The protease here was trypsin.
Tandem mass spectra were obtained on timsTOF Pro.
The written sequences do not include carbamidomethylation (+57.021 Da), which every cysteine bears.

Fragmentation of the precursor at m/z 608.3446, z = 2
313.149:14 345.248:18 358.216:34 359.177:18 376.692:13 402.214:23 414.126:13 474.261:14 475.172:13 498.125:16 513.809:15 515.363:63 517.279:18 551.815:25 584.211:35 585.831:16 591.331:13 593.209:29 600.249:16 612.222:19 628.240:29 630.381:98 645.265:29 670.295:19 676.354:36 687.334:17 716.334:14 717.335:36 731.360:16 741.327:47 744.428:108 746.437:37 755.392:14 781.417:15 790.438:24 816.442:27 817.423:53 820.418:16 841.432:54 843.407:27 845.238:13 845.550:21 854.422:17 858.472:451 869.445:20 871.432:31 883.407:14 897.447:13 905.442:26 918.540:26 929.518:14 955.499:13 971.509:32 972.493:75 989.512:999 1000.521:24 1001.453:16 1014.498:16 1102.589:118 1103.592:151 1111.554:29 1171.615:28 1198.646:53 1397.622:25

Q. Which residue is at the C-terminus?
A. Lysine, symbol K.

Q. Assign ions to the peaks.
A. y3 (345.248), y5 (515.363), y6 (630.381), y7 (744.428), y8 (858.472), y9 (989.512), y10 (1102.589), b3 (358.216), b8 (871.432), y8-NH3 (841.432), y9-H2O (971.509), y9-NH3 (972.493), b7-NH3 (741.327), b8-NH3 (854.422), internal LMN (359.177), y10 M+1 (1103.592)

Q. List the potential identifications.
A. ILMNNDGIVVK (prob. 0.99)

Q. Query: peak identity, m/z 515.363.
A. m/z 515.363 = y5; the last 5 residues (GIVVK), charge 1+.

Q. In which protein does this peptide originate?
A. Roadblock/LAMTOR2 domain-containing protein (AM587_10008999, A0A0W8C9E5), residues 26 to 36; it is shared, with other genes numbering 3.

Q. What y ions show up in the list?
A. y3, y5, y6, y7, y8, y9 and y10.

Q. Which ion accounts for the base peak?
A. At m/z 989.512 the ion is y9, which denotes the last 9 residues (MNNDGIVVK), charge 1+.